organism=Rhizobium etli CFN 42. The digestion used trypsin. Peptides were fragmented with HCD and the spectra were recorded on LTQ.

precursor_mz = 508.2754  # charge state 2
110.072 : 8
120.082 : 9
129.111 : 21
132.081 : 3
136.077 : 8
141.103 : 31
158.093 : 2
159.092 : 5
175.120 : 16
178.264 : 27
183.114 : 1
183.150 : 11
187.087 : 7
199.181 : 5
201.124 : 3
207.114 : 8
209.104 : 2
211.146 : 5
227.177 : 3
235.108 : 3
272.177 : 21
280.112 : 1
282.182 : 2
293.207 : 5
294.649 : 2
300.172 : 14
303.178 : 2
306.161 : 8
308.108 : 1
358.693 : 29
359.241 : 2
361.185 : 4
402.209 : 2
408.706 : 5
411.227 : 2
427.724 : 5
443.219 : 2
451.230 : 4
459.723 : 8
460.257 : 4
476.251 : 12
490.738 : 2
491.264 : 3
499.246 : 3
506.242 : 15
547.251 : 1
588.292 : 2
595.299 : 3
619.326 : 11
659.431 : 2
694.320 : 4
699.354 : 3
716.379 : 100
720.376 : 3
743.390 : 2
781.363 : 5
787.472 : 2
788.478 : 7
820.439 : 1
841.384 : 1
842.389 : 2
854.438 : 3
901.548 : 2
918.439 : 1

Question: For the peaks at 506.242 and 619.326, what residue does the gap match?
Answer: Gap: 113.084 | Match: leucine or isoleucine (L/I) | Residue mass: 113.084

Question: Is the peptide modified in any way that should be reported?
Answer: No, there is none to report.

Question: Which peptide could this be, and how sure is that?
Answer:
  IWPLAEMR	98%

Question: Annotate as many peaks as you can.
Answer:
716.379  y(6)
358.693  y(6)^2
272.177  a(2)
175.120  y(1)
506.242  y(4)
300.172  b(2)
183.150  internal PL-CO
619.326  y(5)
306.161  y(2)
159.092  imm W
211.146  internal PL
699.354  y(6)-NH3
282.182  internal PLA
443.219  y(7)-NH3^2
411.227  internal PLAE
158.093  y(1)-NH3

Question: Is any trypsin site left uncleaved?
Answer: Zero missed sites.

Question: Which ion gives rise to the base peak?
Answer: The annotation at m/z 716.379 is y(6), which stands for the last 6 residues (PLAEMR), charge 1+.

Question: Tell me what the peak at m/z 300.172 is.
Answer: m/z 300.172 corresponds to b(2), i.e. the first 2 residues (IW), charge 1+.

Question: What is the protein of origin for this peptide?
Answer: Hypothetical conserved protein (RHE_CH01596, Q2K9T8), residues 50 to 57.